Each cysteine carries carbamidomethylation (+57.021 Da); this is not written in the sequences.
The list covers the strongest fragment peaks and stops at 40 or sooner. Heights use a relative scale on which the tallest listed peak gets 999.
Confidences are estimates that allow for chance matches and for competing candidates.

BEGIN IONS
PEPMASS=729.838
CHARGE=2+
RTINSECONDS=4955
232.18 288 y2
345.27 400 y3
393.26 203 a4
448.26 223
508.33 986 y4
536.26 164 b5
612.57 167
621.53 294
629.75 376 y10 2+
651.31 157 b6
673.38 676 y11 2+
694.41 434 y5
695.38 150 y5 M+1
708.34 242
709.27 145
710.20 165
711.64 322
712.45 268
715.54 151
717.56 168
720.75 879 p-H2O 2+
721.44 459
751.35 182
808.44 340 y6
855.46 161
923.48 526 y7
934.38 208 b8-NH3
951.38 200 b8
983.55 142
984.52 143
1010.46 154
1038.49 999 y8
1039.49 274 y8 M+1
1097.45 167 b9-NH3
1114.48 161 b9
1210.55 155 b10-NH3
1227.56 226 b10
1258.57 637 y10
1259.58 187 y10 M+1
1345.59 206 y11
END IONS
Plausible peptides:
* ISGYDDNWYLGR, firm
PTMs: none; Elemental formula: C66H91N17O21; Monoisotopic mass: 1457.6575 Da; Precursor neutral mass: 1457.661 Da; Cleavage: one end was not made by the enzyme; Order not fixed by the main ion series: G3-Y4, G11-R12

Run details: Sample from Homo sapiens. Sample conditions: method: Orbitrap Fusion Lumos, trypsin digest, CID. The proteins underwent trypsin digestion. Peptide fragmentation: CID. Fragment m/z values are accurate only to about 0.5.